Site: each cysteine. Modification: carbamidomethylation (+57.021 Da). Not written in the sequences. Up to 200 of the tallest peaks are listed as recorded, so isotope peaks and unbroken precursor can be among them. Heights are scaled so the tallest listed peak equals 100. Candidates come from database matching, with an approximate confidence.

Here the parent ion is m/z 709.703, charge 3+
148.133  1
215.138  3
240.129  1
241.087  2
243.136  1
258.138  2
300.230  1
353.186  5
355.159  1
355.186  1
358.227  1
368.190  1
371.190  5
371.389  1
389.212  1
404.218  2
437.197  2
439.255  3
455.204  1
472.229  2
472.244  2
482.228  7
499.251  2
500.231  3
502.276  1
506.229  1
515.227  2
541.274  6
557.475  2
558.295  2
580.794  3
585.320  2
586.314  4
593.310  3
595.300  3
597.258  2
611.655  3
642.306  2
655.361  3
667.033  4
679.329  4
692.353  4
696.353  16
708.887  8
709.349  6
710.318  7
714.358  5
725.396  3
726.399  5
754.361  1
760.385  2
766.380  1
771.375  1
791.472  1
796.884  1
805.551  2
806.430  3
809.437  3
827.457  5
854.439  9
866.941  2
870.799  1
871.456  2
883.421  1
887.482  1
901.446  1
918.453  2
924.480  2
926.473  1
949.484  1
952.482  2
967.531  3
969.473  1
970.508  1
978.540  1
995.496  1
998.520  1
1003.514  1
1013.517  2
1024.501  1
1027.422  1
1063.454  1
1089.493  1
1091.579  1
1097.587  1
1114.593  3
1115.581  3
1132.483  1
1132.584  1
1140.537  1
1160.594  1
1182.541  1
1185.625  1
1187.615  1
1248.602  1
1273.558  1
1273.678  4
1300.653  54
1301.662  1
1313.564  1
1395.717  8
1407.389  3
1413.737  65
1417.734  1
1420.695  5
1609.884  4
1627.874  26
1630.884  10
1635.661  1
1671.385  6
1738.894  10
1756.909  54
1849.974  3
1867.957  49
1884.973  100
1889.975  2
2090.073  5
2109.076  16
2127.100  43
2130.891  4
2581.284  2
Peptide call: EIQEK[+86.0368]LDAFIEALHQEK 90%
PTMs: hydroxyisobutyrylation on K5
Share of listed intensity explained: 74%
Bonds covered: 13 of 16
Observed mass: 2126.087 Da
Annotated peaks:
1884.973: y15
1413.737: y12
1300.653: y11
1756.909: y14
1867.957: y15-17
2127.100: precursor
1627.874: y13
696.353: b5-18
1738.894: y14-18
854.439: y7
1395.717: y12-18
482.228: b4-18
541.274: y4
714.358: b5
371.190: b3
827.457: b6
353.186: b3-18
1609.884: y13-18
1273.678: b10
586.314: y14(3+)
1114.593: y9
580.794: b9(2+)
809.437: b6-18
215.138: a2
593.310: y10(2+)
967.531: y8
725.396: y6
500.231: b4
924.480: b7-18
404.218: y3
472.244: a4
642.306: y11-17(2+)
1013.517: b8
243.136: b2
926.473: b15(2+)
1185.625: y10
1160.594: b9
1132.584: a9
995.496: b8-18
1301.662: y11+i

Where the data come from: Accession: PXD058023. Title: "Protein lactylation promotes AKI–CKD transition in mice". The sample was obtained from Mus musculus. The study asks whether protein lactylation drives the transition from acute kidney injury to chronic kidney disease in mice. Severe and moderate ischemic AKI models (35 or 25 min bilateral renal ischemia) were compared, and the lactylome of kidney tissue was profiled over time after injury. Recorded for this sample: material: kidney. Cleaved with trypsin. The mass spectrometer was timsTOF Pro. The peak lists were processed by MaxQuant, which moves fragments of known charge to their 1+ m/z.